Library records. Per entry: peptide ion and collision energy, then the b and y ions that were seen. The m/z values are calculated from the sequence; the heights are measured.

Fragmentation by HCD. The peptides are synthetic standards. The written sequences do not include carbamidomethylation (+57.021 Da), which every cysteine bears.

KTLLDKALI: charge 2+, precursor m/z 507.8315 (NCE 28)
132.102 214 y1
230.150 262 b2
245.186 309 y2
343.234 119 b3
385.742 119 b7²⁺
442.284 999 b8²⁺
444.318 143 y4
456.318 143 b4
559.345 262 y5
571.345 381 b5
672.429 405 y6
699.440 190 b6
770.477 500 b7
785.513 595 y7
883.561 285 b8
886.561 833 y8

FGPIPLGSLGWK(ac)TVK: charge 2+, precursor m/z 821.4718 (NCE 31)
147.113 20 y1
205.097 20 b2
246.181 10 y2
302.150 270 b3
347.229 30 y3
415.234 70 b4
512.287 20 b5
517.334 60 y4
614.358 240 y11²⁺
625.371 20 b6
703.414 40 y5
760.435 100 y6
873.519 40 y7
882.508 20 b9
960.551 40 y8
1017.573 220 y9
1130.657 70 y10
1227.710 999 y11
1340.794 20 y12

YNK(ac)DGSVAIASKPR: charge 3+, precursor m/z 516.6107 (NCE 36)
175.119 70 y1
244.153 30 y4²⁺
272.172 230 y2
278.114 80 b2
279.672 110 y5²⁺
336.214 70 y6²⁺
371.732 50 y7²⁺
400.267 90 y3
421.266 20 y8²⁺
448.219 90 b3
487.299 519 y4
493.293 70 y10²⁺
550.807 70 y11²⁺
558.336 999 y5
563.246 30 b4
635.859 50 y12²⁺
671.420 450 y6
707.299 70 b6
742.457 500 y7
806.368 40 b7
841.525 100 y8
877.405 40 b8
928.557 40 y9
985.579 110 y10
1100.606 130 y11

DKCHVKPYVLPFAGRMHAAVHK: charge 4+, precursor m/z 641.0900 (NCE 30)
147.113 160 y1
244.129 80 b2
284.172 110 y2
383.240 20 y3
384.695 50 b6²⁺
404.160 30 b3
441.236 150 y12³⁺
478.931 20 y13³⁺
503.772 20 y9²⁺
514.753 60 b8²⁺
539.290 60 y10²⁺
541.219 70 b4
564.287 100 b9²⁺
566.308 20 y15³⁺
598.659 50 y16³⁺
612.825 130 y11²⁺
620.829 200 b10²⁺
640.287 100 b5
641.358 999 y17³⁺
661.351 739 y12²⁺
669.355 20 b11²⁺
674.380 20 y18³⁺
717.893 150 y13²⁺
720.067 20 y19³⁺
727.040 20 b19³⁺
767.427 100 y14²⁺
768.382 100 b6
773.410 90 y20³⁺
805.749 30 b21³⁺
848.959 50 y15²⁺
897.485 120 y16²⁺
1139.590 30 b20²⁺
1240.651 30 b10

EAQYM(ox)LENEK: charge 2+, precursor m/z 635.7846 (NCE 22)
147.113 120 y1
201.087 90 b2
276.155 150 y2
329.146 230 b3
390.198 460 y3
471.715 230 y7²⁺
492.209 60 b4
519.241 500 y4
535.745 669 y8²⁺
571.263 130 y9²⁺
632.325 819 y5
639.244 90 b5
752.328 60 b6
779.360 619 y6
881.371 70 b7
942.424 999 y7
995.414 20 b8
1070.482 160 y8
1124.456 40 b9

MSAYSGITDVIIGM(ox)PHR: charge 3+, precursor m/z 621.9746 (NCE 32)
175.119 140 y1
205.119 20 y3²⁺
219.080 260 b2
278.637 20 y4²⁺
290.117 270 b3
307.147 30 y5²⁺
312.178 30 y2
363.689 80 y6²⁺
409.231 420 y3
420.231 30 y7²⁺
453.180 30 b4
469.766 20 y8²⁺
527.279 20 y9²⁺
540.212 10 b5
556.266 110 y4
577.803 80 y10²⁺
597.234 60 b6
613.287 999 y5
634.345 20 y11²⁺
662.856 50 y12²⁺
706.372 100 y13²⁺
710.318 60 b7
726.372 729 y6
787.903 40 y14²⁺
811.365 20 b8
823.422 30 y15²⁺
839.456 559 y7
866.938 40 y16²⁺
926.392 120 b9
938.524 150 y8
1025.461 60 b10
1053.551 180 y9
1154.599 290 y10
1324.704 40 y12
1411.736 20 y13

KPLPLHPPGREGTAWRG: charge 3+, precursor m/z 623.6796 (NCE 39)
226.155 130 b2
232.140 30 y2
339.239 150 b3
418.220 30 y3
489.257 30 y4
495.249 30 y9²⁺
543.776 120 y10²⁺
590.305 20 y5
592.302 999 y11²⁺
647.326 100 y6
660.831 240 y12²⁺
717.373 130 y13²⁺
765.900 779 y14²⁺
776.369 50 y7
822.442 210 y15²⁺
870.968 300 y16²⁺
1086.544 30 y10
1183.597 60 y11

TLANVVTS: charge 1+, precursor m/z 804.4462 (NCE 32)
207.098 40 y2
215.139 490 b2
286.176 240 b3
306.166 50 y3
400.219 689 b4
499.287 999 b5
598.356 180 b6
699.404 40 b7

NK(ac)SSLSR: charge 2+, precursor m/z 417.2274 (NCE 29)
175.119 300 y1
262.151 130 y2
285.156 260 b2
360.206 110 y6²⁺
375.235 90 y3
462.267 240 y4
549.299 999 y5
719.405 160 y6

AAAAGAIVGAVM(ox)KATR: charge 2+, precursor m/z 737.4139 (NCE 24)
143.081 50 b2
175.119 70 y1
214.119 220 b3
276.167 60 y2
285.156 110 b4
342.177 220 b5
347.204 100 y3
413.214 719 b6
425.234 10 y8²⁺
474.768 40 y9²⁺
475.299 40 y4
526.298 529 b7
531.310 120 y10²⁺
566.829 110 y11²⁺
595.340 260 y12²⁺
622.334 100 y5
625.367 280 b8
630.858 310 y13²⁺
666.377 320 y14²⁺
682.388 80 b9
701.895 60 y15²⁺
721.403 130 y6
753.425 60 b10
792.440 170 y7
849.461 999 y8
852.494 20 b11
948.530 929 y9
1061.614 390 y10
1132.651 90 y11
1189.672 210 y12
1198.661 30 b14
1260.709 30 y13
1299.709 30 b15
1331.746 20 y14

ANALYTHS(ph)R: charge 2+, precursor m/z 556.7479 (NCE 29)
175.119 70 y1
186.087 689 b2
257.124 999 b3
370.208 200 b4
464.208 90 y7²⁺
521.229 70 y8²⁺
580.224 170 y4
743.287 360 y5
856.371 190 y6
927.408 120 y7

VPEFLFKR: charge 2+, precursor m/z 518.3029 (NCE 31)
175.119 70 y1
197.128 40 b2
326.171 30 b3
355.721 10 y5²⁺
420.242 30 y6²⁺
450.282 40 y3
468.769 999 y7²⁺
473.239 10 b4
563.366 60 y4
710.435 140 y5
839.477 150 y6
936.530 90 y7

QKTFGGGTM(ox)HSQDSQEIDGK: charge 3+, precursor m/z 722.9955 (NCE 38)
147.113 250 y1
204.134 999 y2
257.161 110 b2
319.161 749 y3
358.208 80 b3
432.245 300 y4
561.288 170 y5
622.281 120 y11²⁺
696.304 30 b13²⁺
739.820 30 b14²⁺
776.378 250 y7
777.389 40 b8
831.855 110 y16²⁺
891.405 150 y8
905.389 80 y17²⁺
924.424 110 b9
924.913 30 b17²⁺
955.913 40 y18²⁺
1019.464 130 y9
1106.496 280 y10
1243.555 110 y11